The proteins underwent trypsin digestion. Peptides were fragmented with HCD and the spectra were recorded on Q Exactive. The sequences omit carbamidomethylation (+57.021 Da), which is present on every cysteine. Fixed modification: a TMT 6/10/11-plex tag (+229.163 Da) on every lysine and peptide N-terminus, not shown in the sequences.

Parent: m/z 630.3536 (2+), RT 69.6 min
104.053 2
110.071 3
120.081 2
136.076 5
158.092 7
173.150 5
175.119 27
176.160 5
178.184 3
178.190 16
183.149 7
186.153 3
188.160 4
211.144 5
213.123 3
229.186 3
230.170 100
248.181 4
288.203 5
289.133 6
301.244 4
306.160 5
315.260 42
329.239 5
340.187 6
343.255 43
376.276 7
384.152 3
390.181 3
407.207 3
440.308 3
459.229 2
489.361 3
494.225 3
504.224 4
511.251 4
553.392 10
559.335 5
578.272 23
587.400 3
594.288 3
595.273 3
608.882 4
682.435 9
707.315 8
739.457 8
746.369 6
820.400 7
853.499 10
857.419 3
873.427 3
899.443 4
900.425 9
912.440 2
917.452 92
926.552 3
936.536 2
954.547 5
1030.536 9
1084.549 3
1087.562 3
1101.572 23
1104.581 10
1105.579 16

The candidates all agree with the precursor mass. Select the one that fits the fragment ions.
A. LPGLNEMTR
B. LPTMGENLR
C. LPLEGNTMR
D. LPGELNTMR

C
Matched b and y fragment ions: 8 for A, 7 for B, 15 for C and 11 for D.

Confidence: 99%
Assigned peaks: 104.05 imm. M, 158.09 y1-NH3, 175.12 y1, 183.15 int. PL-CO, 211.14 int. PL, 230.17 intact tag, 289.13 y2-NH3, 306.16 y2, 315.26 a1, 340.19 int. PLE, 343.26 b1, 390.18 y3-NH3, 407.21 y3, 440.31 b2, 459.23 y8++, 504.22 y4-NH3, 511.25 int. PLEGN, 553.39 b3, 578.27 y5, 682.44 b4, 707.32 y6, 739.46 b5, 820.40 y7, 853.50 b6, 899.44 y8-H2O, 900.43 y8-NH3, 917.45 y8, 926.55 a7, 936.54 b7-H2O, 954.55 b7